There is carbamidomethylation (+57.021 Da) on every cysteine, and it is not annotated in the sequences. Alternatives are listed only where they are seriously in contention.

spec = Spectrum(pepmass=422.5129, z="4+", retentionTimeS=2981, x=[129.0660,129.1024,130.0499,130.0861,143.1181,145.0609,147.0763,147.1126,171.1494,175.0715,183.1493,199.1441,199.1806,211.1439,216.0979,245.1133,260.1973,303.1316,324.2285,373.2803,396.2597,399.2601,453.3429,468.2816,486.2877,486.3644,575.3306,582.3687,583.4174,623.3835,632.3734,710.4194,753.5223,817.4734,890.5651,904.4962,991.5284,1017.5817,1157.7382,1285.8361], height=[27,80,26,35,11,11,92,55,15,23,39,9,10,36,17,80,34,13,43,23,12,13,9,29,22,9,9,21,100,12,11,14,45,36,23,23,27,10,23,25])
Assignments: 147.1126 = y1; 260.1973 = y2; 373.2803 = y3; 486.3644 = y4; 583.4174 = y5; 753.5223 = y7; 1157.7382 = y11; 1285.8361 = y12; 175.0715 = b2; 303.1316 = b4; 991.5284 = b11; 129.1024 = y1-H2O; 130.0861 = y1-NH3; 147.0763 = a2; 129.0660 = internal-GA; 145.0609 = internal-SG; 183.1493 = internal-PL-CO; 211.1439 = internal-PL; 216.0979 = internal-SGA; 324.2285 = internal-IPI; 396.2597 = internal-KGPL
Best match: SSGAVKGPLHGIPILLK 0.99
PTMs: none | Elemental formula: C78H135N21O20 | Monoisotopic mass: 1686.0192 Da | Explained intensity: 67% | Protein: Amidase domain-containing protein (SMACR_00502, A0A8S9A442) | Order taken from the database: G3-A4, G7-H10

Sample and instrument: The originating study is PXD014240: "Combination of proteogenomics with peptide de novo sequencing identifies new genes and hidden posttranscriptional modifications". This one is from Sordaria macrospora. Recorded for this sample: strain: R19027 (wild type); genotype: wild type; genome: PRJNA391581; material: mycelium; time: 7 days; medium: BMM liquid medium; method: trypsin digestion, pH 8. The peptides result from digestion with trypsin.